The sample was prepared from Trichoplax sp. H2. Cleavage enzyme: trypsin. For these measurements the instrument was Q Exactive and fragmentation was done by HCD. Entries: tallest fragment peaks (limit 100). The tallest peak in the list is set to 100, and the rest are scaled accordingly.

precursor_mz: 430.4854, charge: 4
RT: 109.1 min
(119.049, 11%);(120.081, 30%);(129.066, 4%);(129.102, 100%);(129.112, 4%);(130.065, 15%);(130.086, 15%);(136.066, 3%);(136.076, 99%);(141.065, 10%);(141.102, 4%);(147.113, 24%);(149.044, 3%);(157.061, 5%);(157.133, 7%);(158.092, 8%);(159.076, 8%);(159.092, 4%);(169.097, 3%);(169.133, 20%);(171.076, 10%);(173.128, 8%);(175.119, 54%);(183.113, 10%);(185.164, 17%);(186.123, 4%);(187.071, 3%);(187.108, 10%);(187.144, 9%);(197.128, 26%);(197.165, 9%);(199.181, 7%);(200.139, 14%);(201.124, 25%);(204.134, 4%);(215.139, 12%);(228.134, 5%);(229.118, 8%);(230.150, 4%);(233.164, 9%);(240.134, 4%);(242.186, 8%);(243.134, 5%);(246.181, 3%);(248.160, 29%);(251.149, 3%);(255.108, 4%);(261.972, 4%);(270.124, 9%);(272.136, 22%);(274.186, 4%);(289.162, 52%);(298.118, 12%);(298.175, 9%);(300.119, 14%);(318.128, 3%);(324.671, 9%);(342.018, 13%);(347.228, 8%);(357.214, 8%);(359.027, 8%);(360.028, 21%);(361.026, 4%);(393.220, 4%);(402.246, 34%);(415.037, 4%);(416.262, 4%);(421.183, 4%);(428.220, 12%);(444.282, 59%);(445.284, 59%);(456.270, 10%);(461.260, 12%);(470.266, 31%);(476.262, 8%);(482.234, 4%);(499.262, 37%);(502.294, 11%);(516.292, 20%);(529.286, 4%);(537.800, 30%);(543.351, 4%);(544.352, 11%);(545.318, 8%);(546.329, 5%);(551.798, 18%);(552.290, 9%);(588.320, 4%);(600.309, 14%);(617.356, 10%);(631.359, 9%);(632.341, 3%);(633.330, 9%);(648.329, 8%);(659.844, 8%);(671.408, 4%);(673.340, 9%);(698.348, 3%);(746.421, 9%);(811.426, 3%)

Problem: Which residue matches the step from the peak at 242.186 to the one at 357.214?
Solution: The gap equals 115.028 and corresponds to aspartate (D), which has a residue mass of 115.027.

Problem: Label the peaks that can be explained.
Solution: 129.11 (imm R), 136.08 (imm Y), 158.09 (y1-NH3), 175.12 (y1), 242.19 (b2), 272.14 (y2-NH3), 289.16 (y2), 357.21 (b3), 402.25 (y3), 461.26 (b8-H2O++), 470.27 (b8++), 499.26 (y4-NH3), 516.29 (y4), 551.80 (b9++), 600.31 (y5-NH3), 673.34 (y11-NH3++)

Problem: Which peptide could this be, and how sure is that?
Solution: KLDIERPSYTNLNR [firm]

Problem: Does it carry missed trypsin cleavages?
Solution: n = 1; after K1.